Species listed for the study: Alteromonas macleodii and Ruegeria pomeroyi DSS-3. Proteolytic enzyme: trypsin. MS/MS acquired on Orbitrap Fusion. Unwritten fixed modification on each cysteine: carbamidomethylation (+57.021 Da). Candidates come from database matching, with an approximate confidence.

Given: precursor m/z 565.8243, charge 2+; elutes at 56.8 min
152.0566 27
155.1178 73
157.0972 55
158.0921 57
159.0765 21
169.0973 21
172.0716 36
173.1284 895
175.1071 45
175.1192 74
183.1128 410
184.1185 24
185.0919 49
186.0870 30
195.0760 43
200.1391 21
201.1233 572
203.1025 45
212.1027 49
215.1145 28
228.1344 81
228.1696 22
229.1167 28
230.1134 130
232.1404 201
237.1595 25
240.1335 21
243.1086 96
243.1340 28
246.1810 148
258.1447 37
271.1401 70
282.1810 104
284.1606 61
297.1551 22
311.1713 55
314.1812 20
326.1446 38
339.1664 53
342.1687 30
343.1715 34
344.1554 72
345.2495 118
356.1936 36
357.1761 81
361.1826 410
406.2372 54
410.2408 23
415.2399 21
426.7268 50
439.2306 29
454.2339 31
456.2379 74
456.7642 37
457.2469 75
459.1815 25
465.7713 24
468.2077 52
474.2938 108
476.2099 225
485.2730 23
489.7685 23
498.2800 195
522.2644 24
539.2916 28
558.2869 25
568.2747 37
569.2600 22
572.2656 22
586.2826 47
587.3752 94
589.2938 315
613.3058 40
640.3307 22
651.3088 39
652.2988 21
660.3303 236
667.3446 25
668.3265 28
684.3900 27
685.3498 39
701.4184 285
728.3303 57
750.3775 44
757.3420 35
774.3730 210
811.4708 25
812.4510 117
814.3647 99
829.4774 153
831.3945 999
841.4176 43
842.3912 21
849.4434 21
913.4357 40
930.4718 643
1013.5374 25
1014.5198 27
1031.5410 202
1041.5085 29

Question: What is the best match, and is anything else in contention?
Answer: VTTQNLEVVK - firm

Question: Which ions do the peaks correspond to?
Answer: 246.1810 -> y2, 345.2495 -> y3, 474.2938 -> y4, 587.3752 -> y5, 701.4184 -> y6, 829.4774 -> y7, 415.2399 -> y7++, 465.7713 -> y8++, 201.1233 -> b2, 228.1696 -> y2-H2O, 684.3900 -> y6-NH3, 811.4708 -> y7-H2O, 812.4510 -> y7-NH3, 406.2372 -> y7-H2O++, 456.7642 -> y8-H2O++, 183.1128 -> b2-H2O, 284.1606 -> b3-H2O, 640.3307 -> b6-NH3, 173.1284 -> a2, 326.1446 -> int. TQN-H2O, 339.1664 -> int. NLE-H2O, 344.1554 -> int. TQN, 356.1936 -> int. QNL, 357.1761 -> int. NLE, 184.1185 -> b2-H2O isotope
Probable second peptide in the scan: VTVGNALDEGR (2+), giving 175.1192 -> y1, 232.1404 -> y2, 361.1826 -> y3, 476.2099 -> y4, 589.2938 -> y5, 660.3303 -> y6, 774.3730 -> y7, 831.3945 -> y8